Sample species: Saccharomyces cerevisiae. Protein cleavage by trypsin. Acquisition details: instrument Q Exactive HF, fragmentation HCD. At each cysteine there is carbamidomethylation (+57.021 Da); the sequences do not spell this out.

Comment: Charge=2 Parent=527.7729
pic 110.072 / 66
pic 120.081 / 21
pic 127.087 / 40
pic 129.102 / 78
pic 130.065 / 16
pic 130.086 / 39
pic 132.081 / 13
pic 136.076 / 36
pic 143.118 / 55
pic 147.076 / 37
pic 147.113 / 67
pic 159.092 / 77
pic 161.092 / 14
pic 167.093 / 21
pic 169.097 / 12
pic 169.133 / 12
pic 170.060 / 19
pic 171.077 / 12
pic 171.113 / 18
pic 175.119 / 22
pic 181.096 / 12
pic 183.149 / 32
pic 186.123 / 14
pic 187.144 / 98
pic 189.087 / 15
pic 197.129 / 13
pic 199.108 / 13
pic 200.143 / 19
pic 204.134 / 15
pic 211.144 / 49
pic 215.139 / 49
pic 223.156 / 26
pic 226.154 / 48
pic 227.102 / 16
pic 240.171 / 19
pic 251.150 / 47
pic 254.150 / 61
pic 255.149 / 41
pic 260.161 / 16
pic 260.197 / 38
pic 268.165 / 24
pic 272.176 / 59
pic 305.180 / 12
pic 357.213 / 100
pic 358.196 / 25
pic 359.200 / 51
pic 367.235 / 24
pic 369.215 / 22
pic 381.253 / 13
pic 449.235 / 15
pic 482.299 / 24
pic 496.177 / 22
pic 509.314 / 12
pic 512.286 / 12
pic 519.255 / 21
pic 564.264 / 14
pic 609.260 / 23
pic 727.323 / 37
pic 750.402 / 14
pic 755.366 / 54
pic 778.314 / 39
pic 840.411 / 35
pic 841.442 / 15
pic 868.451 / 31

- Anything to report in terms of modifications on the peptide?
  No, none.

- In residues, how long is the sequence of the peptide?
  Residue count: 8.

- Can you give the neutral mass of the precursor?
  1053.531 Da, from (m/z − 1.00728) × 2.

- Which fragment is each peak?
  147.11: y(1); 260.20: y(2); 512.29: y(4); 755.37: y(6); 868.45: y(7); 129.10: y(1)-H2O; 130.09: y(1)-NH3; 357.21: y(3)-H2O; 358.20: y(3)-NH3; 778.31: b(6)-NH3; 272.18: a(2); 519.26: prec-NH3²⁺; 496.18: NEHD internal; 110.07: imm H; 159.09: imm W

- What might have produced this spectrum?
  WLNEHDIK (90%)

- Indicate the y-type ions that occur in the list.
  y1, y2, y4, y6 and y7.

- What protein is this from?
  Asparagine--tRNA ligase, cytoplasmic (DED81, P38707), residues 405 to 412.